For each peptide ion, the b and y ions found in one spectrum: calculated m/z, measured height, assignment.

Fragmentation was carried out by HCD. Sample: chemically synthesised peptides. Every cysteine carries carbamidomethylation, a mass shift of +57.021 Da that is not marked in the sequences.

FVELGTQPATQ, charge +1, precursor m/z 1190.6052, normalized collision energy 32
147.076 = 12 [y_1] | 247.144 = 33 [b_2] | 248.124 = 42 [y_2] | 319.161 = 6 [y_3] | 376.187 = 52 [b_3] | 416.214 = 100 [y_4] |
489.271 = 11 [b_4] | 544.273 = 8 [y_5] | 546.292 = 6 [b_5] | 645.320 = 2 [y_6] | 647.340 = 6 [b_6] | 775.398 = 6 [b_7] |
815.426 = 1 [y_8] | 872.451 = 1 [b_8]

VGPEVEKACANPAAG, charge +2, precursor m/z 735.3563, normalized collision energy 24
147.076 = 3 [y_2] | 157.097 = 1 [b_2] | 218.114 = 2 [y_3] | 254.150 = 1 [b_3] | 315.166 = 100 [y_4] | 383.193 = 16 [b_4] |
429.209 = 10 [y_5] | 430.208 = 1 [y_9²⁺] | 482.261 = 19 [b_5] | 500.246 = 7 [y_6] | 521.255 = 2 [b_10²⁺] | 578.277 = 47 [b_11²⁺] |
611.304 = 18 [b_6] | 626.803 = 48 [b_12²⁺] | 657.311 = 36 [y_13²⁺] | 660.277 = 5 [y_7] | 662.322 = 97 [b_13²⁺] | 685.822 = 7 [y_14²⁺] |
697.840 = 62 [b_14²⁺] | 731.314 = 3 [y_8] | 739.398 = 5 [b_7] | 810.436 = 8 [b_8] | 859.409 = 6 [y_9] | 970.466 = 8 [b_9] |
988.452 = 12 [y_10] | 1041.503 = 12 [b_10] | 1087.520 = 6 [y_11] | 1155.546 = 64 [b_11] | 1216.563 = 2 [y_12] | 1323.636 = 1 [b_13]

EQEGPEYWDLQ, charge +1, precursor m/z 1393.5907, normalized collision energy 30
147.076 = 56 [y_1] | 258.108 = 63 [b_2] | 260.160 = 69 [y_2] | 387.151 = 33 [b_3] | 561.267 = 85 [y_4] | 670.268 = 44 [b_6] |
833.331 = 100 [b_7] | 950.425 = 52 [y_7] | 1007.447 = 40 [y_8] | 1019.411 = 40 [b_8] | 1247.521 = 48 [b_10]

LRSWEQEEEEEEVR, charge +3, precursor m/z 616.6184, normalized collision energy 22
175.119 = 29 [y_1] | 266.640 = 3 [y_4²⁺] | 270.192 = 17 [b_2] | 272.156 = 1 [b_4²⁺] | 274.187 = 30 [y_2] | 331.161 = 8 [y_5²⁺] |
336.677 = 18 [b_5²⁺] | 357.224 = 3 [b_3] | 395.682 = 13 [y_6²⁺] | 400.706 = 52 [b_6²⁺] | 403.230 = 36 [y_3] | 460.204 = 13 [y_7²⁺] |
465.227 = 69 [b_7²⁺] | 524.725 = 10 [y_8²⁺] | 529.749 = 69 [b_8²⁺] | 532.273 = 70 [y_4] | 543.304 = 29 [b_4] | 588.754 = 17 [y_9²⁺] |
594.270 = 48 [b_9²⁺] | 653.276 = 2 [y_10²⁺] | 658.791 = 26 [b_10²⁺] | 661.315 = 94 [y_5] | 672.346 = 69 [b_5] | 723.313 = 10 [b_11²⁺] |
787.834 = 8 [b_12²⁺] | 789.831 = 2 [y_12²⁺] | 790.358 = 100 [y_6] | 800.405 = 48 [b_6] | 837.368 = 3 [b_13²⁺] | 867.882 = 1 [y_13²⁺] |
919.400 = 58 [y_7] | 929.448 = 39 [b_7] | 1048.443 = 27 [y_8] | 1058.490 = 20 [b_8] | 1176.501 = 3 [y_9] | 1187.533 = 9 [b_9] |
1316.575 = 2 [b_10]

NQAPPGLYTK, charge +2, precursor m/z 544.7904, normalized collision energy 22
243.109 = 76 [b_2] | 248.160 = 1 [y_2] | 314.146 = 49 [b_3] | 388.221 = 7 [y_7²⁺] | 411.224 = 2 [y_3] | 423.740 = 1 [y_8²⁺] |
487.769 = 2 [y_9²⁺] | 678.382 = 6 [y_6] | 775.435 = 100 [y_7] | 841.420 = 1 [b_8] | 846.472 = 57 [y_8]